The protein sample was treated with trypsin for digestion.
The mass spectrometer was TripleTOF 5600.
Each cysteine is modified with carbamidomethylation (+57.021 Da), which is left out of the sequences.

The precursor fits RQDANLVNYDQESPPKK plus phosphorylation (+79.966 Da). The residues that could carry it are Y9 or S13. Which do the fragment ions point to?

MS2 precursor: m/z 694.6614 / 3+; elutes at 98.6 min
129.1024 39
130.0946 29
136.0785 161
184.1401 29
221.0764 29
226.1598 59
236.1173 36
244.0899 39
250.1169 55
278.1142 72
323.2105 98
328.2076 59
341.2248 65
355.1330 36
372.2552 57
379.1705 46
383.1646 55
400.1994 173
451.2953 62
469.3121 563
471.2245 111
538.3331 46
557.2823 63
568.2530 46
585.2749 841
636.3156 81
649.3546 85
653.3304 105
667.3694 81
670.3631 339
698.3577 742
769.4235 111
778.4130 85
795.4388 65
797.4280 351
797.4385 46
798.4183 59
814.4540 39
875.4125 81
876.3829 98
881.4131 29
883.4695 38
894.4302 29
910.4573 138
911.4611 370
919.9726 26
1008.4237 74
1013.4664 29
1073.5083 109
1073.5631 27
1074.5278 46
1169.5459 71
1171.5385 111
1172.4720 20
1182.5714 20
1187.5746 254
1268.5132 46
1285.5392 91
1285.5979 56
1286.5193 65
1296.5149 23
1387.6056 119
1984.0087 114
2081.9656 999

The site of modification is S13; the peptide is RQDANLVNYDQES(ph)PPKK. It is S13, and not Y9, that fits y5 at 636.3156, y8 at 1008.4237 and b9 at 1074.5278.

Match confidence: confident
Peak labels: 372.2552: y3, 469.3121: y4, 636.3156: y5, 1008.4237: y8, 1285.5392: y10, 400.1994: b3, 471.2245: b4, 236.1173: b4^2, 585.2749: b5, 698.3577: b6, 797.4280: b7, 911.4611: b8, 1074.5278: b9, 129.1024: y1-18, 538.3331: y5-98, 667.3694: y6-98, 795.4388: y7-98, 875.4125: y7-18, 876.3829: y7-17, 910.4573: y8-98, 1073.5083: y9-98, 1187.5746: y10-98, 1268.5132: y10-17, 383.1646: b3-17, 568.2530: b5-17, 894.4302: b8-17, 1171.5385: b10-18, 670.3631: a6, 769.4235: a7, 883.4695: a8, 2081.9656: precursor, 244.0899: internal QD, 250.1169: internal NY-28, 278.1142: internal NY, 136.0785: Y immonium